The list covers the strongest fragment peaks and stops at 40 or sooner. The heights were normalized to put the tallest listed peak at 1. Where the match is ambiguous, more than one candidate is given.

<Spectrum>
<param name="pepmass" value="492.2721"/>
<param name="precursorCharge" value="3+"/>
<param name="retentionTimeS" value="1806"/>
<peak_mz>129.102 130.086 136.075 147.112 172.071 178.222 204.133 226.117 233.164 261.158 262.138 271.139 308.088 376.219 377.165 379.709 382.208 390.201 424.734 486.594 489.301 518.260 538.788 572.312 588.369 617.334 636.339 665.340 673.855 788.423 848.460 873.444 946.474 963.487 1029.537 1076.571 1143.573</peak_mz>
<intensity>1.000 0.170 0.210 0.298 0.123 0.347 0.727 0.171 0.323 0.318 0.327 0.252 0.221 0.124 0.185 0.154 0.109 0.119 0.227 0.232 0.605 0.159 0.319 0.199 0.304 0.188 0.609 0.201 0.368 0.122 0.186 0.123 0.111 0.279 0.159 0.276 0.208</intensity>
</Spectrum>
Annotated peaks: y1 +K = 147.11, y2 +G = 204.13, y5 +RPD = 572.31, y7 +YL = 848.46, y7(2+) = 424.73, y8 +D = 963.49, y9 +L = 1076.57, y9(2+) = 538.79, y12(2+) +NGV = 673.86, b11(2+) = 636.34, y1-18 = 129.10, y1-17 = 130.09, y12-17(2+) = 665.34, b2-17 = 226.12, b4-17 = 382.21, precursor-17(3+) = 486.59, int(NG) = 172.07, int(NGV) = 271.14, imm(Y) = 136.08
Suggested sequence: KNGVLDYLRPDGK, probability 99%
Mods: none
Matched intensity: 59%
Bond coverage: 7 of 12
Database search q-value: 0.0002
Source protein: S-adenosylmethionine synthase (metK, A0QWT3)
Residues: 165-177
Precursor neutral mass: 1473.794 Da

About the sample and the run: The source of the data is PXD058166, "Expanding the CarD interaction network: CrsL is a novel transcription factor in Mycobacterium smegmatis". The material is from Mycolicibacterium smegmatis. Recorded for this sample: material: cells; genotype: CarD-FLAG; treatment: anhydrotetracycline induction; dose: 1 ng/mL anhydrotetracycline; time: stationary phase (24 h); medium: Middlebrook 7H9 with 0.2% glycerol and 0.05% Tween 80; extract: anti-FLAG immunoprecipitation eluate. Cleavage enzyme: trypsin. Run on Orbitrap Fusion Lumos, fragmented with HCD.